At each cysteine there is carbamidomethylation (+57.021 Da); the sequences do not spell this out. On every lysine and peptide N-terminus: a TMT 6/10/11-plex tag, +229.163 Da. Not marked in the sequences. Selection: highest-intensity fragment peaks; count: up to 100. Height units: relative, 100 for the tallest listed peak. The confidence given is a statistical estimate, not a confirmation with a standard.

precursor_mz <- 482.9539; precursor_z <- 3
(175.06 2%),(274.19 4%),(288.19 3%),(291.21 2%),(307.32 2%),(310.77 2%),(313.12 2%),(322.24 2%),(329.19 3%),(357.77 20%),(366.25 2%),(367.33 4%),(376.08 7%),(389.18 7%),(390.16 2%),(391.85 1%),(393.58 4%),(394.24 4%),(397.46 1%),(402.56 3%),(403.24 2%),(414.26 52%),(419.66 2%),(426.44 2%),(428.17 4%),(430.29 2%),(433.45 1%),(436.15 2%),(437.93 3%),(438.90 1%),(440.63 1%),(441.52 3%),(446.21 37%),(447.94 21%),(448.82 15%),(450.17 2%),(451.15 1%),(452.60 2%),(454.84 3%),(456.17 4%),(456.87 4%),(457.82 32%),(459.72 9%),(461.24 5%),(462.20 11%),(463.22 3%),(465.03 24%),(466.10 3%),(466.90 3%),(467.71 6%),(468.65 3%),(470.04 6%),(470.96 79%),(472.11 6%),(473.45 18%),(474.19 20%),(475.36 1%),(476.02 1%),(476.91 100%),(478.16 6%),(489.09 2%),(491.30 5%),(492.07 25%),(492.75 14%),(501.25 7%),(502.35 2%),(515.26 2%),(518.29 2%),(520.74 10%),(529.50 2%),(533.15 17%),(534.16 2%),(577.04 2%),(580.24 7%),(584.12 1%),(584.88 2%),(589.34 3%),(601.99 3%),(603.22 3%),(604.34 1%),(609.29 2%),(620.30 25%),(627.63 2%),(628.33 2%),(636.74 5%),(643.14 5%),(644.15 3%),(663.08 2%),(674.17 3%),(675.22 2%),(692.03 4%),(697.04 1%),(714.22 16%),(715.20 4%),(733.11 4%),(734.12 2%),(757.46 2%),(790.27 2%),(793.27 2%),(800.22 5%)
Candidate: QVSVALSSGTIR
P(correct): 99%
Competing matches: none in contention
Mods: only the fixed ones
Formula: C59[13C]4H112N17[15N]O20
Mass error: -0.4 ppm
Share of listed intensity explained: 40%
Cleavages seen: 6 of 11
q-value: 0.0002
Protein match: NudC domain-containing protein 3 (Nudcd3, Q8R1N4)
Position in protein: 216-227
Stretches of unproven order: Q1-A5, I11-R12
Interpreted peaks:
m/z 476.91: prec-H2O 3+
m/z 414.26: b(6) 2+
m/z 446.21: y(4)
m/z 457.82: b(7) 2+
m/z 620.30: y(6)
m/z 533.15: y(5)
m/z 714.22: b(5)
m/z 520.74: b(9)-H2O 2+
m/z 389.18: y(3)
m/z 715.20: b(5) M+1
m/z 428.17: y(4)-H2O
m/z 288.19: y(2)
m/z 310.77: y(6) 2+
m/z 534.16: y(5) M+1
m/z 390.16: y(3) M+1

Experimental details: This sample is of Mus musculus origin. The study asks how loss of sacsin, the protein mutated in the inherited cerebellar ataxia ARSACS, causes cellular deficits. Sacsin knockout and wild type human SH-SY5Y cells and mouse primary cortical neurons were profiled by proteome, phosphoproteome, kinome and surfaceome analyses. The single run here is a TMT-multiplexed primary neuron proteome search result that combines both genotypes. enzyme=trypsin. The peptide ions were fragmented by CID. The fragment scans are low resolution (about ±0.5 m/z).